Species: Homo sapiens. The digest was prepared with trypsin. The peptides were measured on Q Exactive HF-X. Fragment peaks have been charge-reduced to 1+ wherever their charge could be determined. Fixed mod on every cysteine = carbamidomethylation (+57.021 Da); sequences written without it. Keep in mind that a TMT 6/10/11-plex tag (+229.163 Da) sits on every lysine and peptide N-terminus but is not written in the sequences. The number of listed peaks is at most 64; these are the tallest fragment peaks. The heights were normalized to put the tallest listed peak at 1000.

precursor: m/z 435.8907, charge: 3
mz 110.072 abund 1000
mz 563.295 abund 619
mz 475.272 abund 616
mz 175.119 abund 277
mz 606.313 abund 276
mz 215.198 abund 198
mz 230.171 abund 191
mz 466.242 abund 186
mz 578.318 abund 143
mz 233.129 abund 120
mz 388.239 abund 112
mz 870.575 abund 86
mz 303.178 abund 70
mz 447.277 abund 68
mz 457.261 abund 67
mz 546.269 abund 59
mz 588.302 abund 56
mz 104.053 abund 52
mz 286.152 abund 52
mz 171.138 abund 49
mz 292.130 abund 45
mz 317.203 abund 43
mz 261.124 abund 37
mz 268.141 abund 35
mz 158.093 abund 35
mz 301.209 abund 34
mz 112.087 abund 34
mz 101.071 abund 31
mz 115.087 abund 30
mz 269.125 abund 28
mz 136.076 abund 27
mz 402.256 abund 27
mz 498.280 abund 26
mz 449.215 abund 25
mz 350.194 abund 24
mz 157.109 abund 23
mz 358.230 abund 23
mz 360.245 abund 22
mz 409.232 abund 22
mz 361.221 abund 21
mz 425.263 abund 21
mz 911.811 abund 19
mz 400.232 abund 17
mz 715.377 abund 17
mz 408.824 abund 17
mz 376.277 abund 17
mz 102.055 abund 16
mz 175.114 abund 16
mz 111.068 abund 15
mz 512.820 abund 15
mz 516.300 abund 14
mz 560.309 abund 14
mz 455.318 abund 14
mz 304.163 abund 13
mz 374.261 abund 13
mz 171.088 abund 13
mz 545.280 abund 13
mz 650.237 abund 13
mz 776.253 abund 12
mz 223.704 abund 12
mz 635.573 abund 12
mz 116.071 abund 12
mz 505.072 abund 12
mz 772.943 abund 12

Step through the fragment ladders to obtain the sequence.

The neutral mass calculated from the precursor m/z 435.8907 and charge 3+ is 1304.650 Da.

y fragments, read from the C-terminus, starting with one water and one proton (19.018):
y1 175.119: +156.101 = R
y2 303.178: +128.059 = Q
y3 466.242: +163.064 = Y
y4 563.295: +97.053 = P
What is left from the last y ion to MH+: 742.36 = residues left unassigned

The b ladder begins at 1.007 (a proton) and is read from the N-terminus:
b1 317.203: +316.196 = S with the terminal +229.16
b2 388.239: +71.036 = A
b3 475.272: +87.033 = S
b4 606.313: +131.041 = M

From b 606.313, y 563.295 and the neutral mass: 137.06 = H

It matches SASMHPYQR, which is 1304.650 Da by calculation.

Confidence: almost certain
Peak labels:
101.071: immonium Q
104.053: immonium M
110.072: immonium H
112.087: immonium R-NH3
136.076: immonium Y
157.109: y1-H2O
158.093: y1-NH3
175.119: y1
230.171: cleaved tag
233.129: int PY-CO
261.124: int PY
286.152: y2-NH3
292.130: int YQ
303.178: y2
317.203: b1
360.245: a2
388.239: b2
447.277: a3
449.215: y3-NH3
457.261: b3-H2O
466.242: y3
475.272: b3
546.269: y4-NH3
563.295: y4
578.318: a4
588.302: b4-H2O
606.313: b4